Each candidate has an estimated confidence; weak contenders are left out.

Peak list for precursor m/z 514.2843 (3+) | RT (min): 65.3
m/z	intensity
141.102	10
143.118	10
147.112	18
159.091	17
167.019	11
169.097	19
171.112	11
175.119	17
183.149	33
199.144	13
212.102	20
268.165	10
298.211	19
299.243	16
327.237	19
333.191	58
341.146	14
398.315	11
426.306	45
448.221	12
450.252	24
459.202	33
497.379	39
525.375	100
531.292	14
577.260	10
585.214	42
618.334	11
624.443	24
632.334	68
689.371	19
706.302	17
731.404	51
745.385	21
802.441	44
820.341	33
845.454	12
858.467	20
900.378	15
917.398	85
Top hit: KVVVVVPNEEDWK - 0.99
Mods: none; Formula: C71H113N17O21; Precursor mass error: +0.9 ppm; Backbone bonds with an ion: 10 of 12; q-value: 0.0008; Organism: Rattus norvegicus; Precursor neutral mass: 1539.831 Da; Residues whose order the peaks leave open: K1-V3
Annotation: 525.375 b5 | 917.398 y7 | 333.191 y2 | 426.306 b4 | 585.214 int PNEED | 497.379 a5 | 820.341 y6 | 459.202 y7^2 | 624.443 b6 | 212.102 int PN | 298.211 int VVV | 327.237 b3 | 147.112 y1 | 159.091 W immonium | 706.302 y5 | 299.243 a3 | 900.378 y7-NH3 | 341.146 int PNE | 199.144 int VV | 448.221 y3 | 398.315 a4 | 577.260 y4

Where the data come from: Species of origin: Rattus norvegicus. Protease used: trypsin. Acquired on Q Exactive with HCD.